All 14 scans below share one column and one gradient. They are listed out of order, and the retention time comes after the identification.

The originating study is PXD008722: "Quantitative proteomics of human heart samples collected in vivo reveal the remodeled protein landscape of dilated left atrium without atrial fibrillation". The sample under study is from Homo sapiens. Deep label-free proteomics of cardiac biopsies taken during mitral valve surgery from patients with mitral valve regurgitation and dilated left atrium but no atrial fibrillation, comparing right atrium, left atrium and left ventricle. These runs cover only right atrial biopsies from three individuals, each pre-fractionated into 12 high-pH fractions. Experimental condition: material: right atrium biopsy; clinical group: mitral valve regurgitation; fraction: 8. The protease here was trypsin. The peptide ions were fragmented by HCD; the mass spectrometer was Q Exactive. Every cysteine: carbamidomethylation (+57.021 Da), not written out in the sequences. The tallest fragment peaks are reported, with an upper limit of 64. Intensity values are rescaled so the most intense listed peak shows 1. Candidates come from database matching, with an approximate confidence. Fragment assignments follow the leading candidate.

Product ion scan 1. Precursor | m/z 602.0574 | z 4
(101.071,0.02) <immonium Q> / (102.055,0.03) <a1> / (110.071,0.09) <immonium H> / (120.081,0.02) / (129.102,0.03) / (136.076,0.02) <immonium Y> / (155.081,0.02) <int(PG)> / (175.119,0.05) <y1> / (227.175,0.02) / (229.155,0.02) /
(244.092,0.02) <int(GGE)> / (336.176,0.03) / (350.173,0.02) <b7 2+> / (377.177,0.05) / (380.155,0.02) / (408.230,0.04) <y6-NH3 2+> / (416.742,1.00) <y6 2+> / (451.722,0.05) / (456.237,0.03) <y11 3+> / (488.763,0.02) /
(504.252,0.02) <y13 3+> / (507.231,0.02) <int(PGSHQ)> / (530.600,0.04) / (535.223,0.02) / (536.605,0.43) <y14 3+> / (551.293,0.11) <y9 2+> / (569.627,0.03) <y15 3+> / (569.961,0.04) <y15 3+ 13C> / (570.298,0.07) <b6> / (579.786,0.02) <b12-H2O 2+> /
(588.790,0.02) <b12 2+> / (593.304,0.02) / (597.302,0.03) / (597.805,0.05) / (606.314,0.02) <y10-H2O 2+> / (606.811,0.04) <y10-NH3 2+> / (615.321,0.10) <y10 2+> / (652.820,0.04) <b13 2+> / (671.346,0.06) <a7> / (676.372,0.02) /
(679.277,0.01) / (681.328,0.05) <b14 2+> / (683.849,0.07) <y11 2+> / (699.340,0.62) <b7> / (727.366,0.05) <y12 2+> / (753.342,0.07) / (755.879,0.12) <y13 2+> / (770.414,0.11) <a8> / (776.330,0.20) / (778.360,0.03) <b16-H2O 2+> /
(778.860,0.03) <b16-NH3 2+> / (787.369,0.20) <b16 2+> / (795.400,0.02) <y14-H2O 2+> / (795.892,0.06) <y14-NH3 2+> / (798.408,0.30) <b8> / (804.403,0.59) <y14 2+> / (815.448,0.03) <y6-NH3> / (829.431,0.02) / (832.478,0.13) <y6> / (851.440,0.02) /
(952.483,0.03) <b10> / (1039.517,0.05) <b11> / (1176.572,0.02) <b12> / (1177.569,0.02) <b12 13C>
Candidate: ERGLGGEVPGSHQGPDPYRQLR (prob. 0.98)
Recorded at 24.7 min

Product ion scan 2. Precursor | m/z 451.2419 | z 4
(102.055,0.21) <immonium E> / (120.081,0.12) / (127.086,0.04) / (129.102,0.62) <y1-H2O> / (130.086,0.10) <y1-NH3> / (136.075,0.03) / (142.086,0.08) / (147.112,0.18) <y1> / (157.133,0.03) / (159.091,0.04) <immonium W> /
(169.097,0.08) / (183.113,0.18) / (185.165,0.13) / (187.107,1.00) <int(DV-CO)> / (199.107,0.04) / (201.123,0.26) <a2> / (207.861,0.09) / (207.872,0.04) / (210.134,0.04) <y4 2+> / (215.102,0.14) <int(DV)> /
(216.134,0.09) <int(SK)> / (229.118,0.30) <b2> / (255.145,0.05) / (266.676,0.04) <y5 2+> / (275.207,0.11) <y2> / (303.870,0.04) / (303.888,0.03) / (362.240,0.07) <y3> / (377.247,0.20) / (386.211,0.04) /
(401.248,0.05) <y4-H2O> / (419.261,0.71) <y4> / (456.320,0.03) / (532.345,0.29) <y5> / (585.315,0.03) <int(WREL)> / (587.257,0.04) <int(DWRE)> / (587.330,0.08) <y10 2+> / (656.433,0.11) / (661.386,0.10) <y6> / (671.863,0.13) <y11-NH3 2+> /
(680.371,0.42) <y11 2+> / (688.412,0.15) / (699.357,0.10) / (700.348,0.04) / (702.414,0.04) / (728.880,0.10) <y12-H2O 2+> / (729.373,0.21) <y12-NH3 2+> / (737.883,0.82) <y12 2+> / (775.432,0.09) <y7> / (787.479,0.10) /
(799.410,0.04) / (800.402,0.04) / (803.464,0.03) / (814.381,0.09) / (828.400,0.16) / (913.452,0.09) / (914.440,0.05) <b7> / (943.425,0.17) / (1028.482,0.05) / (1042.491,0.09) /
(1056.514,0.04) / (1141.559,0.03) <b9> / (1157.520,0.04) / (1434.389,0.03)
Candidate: LDVDWRELNELGSKK (prob. 0.99)
Recorded at 45.1 min

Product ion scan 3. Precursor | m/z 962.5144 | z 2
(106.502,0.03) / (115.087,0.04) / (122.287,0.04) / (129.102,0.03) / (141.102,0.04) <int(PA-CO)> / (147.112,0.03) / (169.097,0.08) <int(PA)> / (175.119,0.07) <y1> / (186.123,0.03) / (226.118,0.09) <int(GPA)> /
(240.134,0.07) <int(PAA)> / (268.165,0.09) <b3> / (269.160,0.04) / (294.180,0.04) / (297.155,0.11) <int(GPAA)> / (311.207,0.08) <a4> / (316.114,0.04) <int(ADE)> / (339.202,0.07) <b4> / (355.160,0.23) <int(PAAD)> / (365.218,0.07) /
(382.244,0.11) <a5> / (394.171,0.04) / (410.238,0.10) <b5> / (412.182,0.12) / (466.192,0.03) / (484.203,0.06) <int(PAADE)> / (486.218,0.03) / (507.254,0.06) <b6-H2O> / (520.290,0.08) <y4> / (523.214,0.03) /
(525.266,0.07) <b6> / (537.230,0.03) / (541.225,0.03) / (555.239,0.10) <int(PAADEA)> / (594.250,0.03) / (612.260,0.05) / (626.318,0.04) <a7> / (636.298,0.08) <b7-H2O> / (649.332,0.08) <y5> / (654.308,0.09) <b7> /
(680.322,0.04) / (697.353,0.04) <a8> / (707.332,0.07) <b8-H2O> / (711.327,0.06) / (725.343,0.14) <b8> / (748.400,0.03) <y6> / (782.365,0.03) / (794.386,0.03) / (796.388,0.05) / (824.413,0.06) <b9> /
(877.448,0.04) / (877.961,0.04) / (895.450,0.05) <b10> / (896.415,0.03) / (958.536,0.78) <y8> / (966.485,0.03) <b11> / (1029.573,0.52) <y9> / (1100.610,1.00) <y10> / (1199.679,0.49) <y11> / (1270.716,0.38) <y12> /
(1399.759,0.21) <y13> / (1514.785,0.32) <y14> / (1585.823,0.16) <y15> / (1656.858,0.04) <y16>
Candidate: LGPAADEAVAAPLVETMLR (prob. 0.99)
Recorded at 55.4 min

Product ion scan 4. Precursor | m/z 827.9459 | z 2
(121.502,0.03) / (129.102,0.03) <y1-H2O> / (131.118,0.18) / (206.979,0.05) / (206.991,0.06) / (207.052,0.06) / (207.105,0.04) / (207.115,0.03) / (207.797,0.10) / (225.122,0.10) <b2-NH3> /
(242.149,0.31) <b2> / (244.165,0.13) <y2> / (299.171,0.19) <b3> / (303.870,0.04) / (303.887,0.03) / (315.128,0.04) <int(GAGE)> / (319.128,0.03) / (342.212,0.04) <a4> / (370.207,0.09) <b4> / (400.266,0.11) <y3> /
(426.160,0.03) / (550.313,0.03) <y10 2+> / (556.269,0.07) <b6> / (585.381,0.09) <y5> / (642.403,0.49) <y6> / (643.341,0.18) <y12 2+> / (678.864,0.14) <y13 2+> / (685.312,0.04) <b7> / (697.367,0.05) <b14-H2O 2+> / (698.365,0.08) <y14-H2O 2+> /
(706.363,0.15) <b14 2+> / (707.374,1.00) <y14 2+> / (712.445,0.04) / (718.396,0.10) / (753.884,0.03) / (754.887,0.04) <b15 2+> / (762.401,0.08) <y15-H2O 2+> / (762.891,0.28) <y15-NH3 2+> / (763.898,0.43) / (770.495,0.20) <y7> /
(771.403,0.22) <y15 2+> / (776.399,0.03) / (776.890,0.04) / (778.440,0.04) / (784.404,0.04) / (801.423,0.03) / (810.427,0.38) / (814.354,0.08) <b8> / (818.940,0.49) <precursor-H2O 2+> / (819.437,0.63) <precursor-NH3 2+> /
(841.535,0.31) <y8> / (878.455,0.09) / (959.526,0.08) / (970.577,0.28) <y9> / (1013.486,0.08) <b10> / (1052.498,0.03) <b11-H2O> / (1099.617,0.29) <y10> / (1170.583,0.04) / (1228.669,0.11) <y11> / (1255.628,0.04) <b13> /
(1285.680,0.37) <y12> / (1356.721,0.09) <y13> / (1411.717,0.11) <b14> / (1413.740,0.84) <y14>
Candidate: LQGAGEEEAKGGKRPK (prob. 0.99)
Recorded at 6.0 min

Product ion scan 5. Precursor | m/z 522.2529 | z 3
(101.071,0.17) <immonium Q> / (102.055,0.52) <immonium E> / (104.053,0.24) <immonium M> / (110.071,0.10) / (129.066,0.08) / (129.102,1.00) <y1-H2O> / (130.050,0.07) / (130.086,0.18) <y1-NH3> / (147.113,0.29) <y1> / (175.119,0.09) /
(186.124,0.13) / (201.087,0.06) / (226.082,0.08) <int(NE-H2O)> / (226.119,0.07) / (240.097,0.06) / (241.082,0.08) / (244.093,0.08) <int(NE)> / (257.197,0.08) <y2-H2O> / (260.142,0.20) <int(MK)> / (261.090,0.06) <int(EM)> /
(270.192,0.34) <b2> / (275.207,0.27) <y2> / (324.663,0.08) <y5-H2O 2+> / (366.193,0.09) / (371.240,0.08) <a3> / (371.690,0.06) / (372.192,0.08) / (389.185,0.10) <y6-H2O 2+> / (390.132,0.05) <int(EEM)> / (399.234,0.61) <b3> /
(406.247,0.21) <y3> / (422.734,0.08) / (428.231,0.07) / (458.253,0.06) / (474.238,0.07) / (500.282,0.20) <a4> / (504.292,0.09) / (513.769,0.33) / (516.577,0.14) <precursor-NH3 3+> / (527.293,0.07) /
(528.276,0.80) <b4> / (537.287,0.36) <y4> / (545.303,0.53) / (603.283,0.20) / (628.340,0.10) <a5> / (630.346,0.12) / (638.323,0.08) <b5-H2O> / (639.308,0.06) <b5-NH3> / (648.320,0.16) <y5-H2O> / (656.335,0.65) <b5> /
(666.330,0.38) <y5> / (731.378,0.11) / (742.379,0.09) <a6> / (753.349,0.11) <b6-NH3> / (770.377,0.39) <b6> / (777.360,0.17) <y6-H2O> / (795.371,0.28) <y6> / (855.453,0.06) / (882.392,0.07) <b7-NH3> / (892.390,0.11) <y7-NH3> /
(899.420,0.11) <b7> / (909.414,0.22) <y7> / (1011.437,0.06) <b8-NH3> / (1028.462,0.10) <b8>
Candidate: RLEEQNEEMMKK (prob. 0.99)
Recorded at 11.3 min

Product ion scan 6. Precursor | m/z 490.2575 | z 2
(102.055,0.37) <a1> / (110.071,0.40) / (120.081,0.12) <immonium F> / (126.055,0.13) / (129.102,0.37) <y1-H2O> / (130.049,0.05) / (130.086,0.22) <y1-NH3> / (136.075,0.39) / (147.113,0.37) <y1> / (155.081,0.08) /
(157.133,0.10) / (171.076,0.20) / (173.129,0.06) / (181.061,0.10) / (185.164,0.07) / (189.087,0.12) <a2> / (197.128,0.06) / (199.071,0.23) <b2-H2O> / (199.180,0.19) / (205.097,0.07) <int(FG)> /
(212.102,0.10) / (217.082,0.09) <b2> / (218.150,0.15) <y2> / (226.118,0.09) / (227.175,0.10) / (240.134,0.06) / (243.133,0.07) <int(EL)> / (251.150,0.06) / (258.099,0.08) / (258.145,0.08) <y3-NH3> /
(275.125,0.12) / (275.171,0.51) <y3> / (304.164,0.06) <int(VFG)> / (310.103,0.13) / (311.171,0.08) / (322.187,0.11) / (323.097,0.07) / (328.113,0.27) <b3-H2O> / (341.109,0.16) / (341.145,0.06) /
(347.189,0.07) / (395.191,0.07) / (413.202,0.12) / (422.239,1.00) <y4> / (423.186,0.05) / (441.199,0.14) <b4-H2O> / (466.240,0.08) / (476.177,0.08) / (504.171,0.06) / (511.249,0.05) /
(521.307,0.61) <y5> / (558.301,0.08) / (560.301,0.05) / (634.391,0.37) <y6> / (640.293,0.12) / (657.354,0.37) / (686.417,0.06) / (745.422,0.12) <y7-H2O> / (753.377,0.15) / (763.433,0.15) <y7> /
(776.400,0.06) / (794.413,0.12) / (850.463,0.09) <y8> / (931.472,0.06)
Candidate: ESELVFGAK (prob. 0.99)
Recorded at 26.9 min

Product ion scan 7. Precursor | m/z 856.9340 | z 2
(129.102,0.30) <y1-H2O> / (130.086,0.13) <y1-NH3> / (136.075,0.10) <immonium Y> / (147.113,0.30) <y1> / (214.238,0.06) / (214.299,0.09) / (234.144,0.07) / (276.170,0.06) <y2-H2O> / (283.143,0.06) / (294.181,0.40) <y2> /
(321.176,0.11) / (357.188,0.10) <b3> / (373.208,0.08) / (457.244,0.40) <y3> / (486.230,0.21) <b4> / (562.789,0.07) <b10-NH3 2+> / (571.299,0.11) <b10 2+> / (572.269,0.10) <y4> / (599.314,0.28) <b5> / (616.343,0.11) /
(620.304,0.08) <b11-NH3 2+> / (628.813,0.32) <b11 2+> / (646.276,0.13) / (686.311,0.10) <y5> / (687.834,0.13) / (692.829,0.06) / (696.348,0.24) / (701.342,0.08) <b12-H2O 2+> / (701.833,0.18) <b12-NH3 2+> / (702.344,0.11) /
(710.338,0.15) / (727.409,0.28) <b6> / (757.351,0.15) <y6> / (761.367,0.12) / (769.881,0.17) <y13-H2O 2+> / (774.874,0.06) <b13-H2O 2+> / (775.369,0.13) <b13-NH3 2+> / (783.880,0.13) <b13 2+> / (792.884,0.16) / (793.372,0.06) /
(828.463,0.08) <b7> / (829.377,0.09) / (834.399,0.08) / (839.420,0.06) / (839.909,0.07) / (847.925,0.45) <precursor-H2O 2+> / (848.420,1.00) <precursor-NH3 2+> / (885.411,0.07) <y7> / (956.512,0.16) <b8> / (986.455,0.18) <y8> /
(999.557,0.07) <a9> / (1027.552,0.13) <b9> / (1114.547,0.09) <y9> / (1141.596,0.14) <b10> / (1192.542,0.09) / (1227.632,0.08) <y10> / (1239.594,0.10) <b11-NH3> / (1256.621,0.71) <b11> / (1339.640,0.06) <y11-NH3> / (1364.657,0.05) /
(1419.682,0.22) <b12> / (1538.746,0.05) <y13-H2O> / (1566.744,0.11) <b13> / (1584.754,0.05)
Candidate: RAEELKTQANDYFK (prob. 0.99)
Recorded at 22.3 min

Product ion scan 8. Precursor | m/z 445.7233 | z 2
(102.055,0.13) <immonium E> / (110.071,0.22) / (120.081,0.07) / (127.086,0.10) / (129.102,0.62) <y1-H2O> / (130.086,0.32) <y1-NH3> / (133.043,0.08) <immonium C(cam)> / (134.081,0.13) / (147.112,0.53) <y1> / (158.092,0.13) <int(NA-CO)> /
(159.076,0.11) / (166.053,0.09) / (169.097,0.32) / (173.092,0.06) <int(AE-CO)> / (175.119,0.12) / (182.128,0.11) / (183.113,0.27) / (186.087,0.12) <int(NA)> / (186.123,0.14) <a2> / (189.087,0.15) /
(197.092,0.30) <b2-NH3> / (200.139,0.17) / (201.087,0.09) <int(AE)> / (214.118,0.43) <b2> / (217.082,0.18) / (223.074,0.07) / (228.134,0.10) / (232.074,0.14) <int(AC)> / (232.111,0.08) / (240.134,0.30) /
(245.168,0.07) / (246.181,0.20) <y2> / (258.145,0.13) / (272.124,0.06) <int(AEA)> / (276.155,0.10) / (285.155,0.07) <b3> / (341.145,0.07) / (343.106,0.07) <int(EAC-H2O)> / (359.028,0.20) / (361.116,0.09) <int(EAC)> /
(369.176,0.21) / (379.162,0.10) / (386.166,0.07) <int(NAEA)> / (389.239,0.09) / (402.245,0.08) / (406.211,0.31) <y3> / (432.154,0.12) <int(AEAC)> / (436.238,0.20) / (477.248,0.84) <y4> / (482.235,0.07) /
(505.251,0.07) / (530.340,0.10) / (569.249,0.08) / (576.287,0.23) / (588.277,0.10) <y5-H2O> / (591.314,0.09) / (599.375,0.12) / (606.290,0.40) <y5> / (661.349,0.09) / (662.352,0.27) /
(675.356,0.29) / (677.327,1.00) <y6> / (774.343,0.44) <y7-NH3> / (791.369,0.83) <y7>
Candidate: VNAEACVK (prob. 0.99)
Recorded at 9.9 min

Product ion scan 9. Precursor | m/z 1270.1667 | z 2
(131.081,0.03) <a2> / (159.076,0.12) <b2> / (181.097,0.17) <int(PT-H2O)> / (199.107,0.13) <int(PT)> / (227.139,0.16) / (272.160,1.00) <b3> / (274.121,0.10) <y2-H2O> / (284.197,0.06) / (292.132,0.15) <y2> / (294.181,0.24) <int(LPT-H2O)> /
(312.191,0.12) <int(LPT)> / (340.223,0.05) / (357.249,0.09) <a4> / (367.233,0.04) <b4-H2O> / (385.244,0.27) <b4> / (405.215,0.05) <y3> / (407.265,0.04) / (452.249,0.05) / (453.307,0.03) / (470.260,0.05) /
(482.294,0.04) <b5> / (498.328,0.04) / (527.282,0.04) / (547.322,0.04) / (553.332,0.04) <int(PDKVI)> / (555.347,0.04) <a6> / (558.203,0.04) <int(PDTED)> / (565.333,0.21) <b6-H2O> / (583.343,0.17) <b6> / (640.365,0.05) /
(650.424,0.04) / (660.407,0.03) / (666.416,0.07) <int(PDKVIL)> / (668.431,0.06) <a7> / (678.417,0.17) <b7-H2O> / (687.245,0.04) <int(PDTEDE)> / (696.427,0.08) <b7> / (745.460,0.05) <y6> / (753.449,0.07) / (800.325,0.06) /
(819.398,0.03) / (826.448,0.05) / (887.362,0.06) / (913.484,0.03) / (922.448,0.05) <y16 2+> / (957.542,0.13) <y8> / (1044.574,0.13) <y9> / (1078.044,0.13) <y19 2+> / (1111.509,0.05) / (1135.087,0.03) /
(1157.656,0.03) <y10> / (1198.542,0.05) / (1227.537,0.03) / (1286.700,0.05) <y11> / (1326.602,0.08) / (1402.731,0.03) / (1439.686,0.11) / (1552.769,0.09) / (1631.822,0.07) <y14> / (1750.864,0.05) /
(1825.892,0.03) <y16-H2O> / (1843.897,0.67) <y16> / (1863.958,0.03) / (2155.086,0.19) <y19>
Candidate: SALLPTIPDTEDEISPDKVILCL (prob. 0.99)
Recorded at 57.1 min

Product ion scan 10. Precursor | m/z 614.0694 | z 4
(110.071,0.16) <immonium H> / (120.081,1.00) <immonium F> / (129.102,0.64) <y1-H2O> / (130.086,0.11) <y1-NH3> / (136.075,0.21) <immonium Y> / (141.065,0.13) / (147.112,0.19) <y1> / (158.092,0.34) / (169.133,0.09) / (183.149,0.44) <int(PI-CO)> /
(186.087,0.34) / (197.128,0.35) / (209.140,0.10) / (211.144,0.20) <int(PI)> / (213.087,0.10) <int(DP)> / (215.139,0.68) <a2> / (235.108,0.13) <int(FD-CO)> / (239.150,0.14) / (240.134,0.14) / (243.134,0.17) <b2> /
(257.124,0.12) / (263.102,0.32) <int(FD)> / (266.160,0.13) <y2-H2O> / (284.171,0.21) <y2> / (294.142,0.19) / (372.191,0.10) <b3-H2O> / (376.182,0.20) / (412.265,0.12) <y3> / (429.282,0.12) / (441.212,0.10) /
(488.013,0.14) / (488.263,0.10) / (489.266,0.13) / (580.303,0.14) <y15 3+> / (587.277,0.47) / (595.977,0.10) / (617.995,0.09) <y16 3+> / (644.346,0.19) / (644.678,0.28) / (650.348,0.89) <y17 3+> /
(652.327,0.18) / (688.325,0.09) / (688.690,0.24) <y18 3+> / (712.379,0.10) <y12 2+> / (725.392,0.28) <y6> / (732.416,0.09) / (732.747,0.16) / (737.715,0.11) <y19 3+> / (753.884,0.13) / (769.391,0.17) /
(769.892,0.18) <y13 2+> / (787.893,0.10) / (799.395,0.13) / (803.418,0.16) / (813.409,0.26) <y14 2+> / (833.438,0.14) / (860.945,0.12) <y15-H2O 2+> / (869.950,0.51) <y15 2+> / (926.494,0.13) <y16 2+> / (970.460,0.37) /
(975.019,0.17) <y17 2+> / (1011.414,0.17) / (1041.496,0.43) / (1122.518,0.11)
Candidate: ELFDPIISDRHGGYKPTDKHK (prob. 0.99)
Recorded at 25.5 min

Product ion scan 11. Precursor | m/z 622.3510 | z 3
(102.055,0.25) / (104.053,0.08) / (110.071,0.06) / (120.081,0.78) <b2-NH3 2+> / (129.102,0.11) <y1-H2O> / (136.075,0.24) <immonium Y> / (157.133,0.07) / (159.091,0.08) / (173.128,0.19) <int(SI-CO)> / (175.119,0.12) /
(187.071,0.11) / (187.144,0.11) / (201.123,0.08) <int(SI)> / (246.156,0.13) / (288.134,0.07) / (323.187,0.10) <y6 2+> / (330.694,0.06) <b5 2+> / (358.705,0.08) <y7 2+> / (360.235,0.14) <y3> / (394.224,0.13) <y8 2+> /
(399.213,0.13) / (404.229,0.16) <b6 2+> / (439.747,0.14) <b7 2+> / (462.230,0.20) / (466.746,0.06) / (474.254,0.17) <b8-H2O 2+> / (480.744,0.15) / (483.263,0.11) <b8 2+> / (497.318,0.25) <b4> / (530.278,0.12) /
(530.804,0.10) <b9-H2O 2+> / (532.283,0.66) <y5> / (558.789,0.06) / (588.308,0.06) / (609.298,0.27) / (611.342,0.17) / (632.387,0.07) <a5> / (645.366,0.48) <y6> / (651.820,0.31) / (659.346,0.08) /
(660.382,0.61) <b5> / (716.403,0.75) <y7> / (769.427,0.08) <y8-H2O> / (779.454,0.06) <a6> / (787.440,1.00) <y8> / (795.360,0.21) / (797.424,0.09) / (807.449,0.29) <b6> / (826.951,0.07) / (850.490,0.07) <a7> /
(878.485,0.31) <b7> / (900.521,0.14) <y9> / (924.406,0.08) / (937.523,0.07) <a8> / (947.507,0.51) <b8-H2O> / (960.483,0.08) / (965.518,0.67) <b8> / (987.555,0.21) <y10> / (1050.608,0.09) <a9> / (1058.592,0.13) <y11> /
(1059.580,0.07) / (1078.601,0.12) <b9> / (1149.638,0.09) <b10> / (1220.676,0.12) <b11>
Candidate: RVIQYFASIAAIGDRGK (prob. 0.99)
Recorded at 45.3 min

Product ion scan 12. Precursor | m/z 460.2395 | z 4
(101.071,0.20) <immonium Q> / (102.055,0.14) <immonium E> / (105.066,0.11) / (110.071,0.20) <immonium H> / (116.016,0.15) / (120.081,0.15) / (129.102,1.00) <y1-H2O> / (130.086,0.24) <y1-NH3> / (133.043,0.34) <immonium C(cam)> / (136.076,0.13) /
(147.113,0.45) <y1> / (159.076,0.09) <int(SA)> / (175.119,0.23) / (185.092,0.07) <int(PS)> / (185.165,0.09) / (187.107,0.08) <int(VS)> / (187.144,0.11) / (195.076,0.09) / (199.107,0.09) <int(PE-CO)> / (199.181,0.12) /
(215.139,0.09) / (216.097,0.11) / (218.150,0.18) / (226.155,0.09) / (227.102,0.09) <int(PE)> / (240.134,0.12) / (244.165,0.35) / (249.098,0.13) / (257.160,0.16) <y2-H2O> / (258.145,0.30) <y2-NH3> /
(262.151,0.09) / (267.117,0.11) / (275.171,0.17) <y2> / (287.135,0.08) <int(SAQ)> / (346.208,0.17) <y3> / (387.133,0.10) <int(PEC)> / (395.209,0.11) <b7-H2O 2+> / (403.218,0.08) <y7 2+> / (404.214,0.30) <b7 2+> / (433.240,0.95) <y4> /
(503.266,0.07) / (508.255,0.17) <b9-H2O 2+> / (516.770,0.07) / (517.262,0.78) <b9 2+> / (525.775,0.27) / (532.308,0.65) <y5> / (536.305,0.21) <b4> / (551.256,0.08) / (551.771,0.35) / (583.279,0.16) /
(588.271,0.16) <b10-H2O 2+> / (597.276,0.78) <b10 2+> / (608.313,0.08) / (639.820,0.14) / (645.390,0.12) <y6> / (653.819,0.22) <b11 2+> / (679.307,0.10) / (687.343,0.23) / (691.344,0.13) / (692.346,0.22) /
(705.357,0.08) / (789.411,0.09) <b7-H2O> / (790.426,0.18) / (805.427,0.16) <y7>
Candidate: NRKHPSSPECLVSAQK (prob. 0.99)
Recorded at 11.5 min

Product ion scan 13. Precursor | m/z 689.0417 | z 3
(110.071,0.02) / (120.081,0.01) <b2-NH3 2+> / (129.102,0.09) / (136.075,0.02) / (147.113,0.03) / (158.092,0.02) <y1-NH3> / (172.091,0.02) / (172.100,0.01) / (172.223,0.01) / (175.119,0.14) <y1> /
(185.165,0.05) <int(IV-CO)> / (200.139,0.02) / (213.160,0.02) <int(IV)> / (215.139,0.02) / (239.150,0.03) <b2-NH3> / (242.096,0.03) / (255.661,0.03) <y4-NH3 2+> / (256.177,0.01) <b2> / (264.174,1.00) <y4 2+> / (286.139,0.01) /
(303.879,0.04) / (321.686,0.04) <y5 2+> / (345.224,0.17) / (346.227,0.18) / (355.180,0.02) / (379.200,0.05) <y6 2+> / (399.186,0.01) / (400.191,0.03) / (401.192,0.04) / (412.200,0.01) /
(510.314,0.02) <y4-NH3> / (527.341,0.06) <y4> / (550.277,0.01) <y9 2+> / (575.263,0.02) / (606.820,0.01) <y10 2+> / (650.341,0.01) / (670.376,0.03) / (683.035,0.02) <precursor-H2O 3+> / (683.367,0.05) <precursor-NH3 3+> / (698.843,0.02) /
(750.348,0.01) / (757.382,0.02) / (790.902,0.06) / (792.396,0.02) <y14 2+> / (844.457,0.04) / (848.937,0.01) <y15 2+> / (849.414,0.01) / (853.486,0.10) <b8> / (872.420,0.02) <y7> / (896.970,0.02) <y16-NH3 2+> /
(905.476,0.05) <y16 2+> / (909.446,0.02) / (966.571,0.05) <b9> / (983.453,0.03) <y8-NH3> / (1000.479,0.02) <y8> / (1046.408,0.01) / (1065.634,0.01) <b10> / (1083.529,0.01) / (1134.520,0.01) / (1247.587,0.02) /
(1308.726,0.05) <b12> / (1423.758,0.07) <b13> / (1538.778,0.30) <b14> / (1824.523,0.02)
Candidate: VRILANGEIVQDDDPRVR (prob. 0.99)
Recorded at 31.3 min

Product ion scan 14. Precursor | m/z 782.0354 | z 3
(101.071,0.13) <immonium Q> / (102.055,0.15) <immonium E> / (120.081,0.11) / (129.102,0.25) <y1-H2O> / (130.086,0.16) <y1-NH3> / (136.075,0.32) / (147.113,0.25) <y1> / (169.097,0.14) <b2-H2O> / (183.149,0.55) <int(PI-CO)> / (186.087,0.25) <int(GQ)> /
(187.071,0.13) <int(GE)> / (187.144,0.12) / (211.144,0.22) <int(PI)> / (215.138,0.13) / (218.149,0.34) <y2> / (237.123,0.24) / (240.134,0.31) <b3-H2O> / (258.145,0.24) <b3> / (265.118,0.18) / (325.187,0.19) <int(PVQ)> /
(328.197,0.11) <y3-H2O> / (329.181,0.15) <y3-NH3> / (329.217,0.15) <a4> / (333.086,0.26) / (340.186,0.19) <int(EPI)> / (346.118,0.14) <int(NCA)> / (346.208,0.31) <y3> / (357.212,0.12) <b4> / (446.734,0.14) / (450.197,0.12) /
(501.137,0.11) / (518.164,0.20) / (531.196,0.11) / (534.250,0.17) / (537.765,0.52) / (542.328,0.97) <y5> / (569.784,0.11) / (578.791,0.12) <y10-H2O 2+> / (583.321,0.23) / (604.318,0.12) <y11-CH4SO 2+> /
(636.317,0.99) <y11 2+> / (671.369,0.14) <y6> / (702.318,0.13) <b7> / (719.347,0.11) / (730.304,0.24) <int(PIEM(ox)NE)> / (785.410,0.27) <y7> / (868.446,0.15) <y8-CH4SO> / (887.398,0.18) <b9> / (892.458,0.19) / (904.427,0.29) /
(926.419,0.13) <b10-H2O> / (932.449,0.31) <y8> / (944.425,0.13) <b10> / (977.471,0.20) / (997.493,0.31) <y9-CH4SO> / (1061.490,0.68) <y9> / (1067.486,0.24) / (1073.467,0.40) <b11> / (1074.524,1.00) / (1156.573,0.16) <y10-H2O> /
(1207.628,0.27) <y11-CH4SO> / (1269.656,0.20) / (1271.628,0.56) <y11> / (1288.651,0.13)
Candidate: VSAVNCAGQGEPIEM(ox)NEPVQAK (prob. 0.99)
Recorded at 27.5 min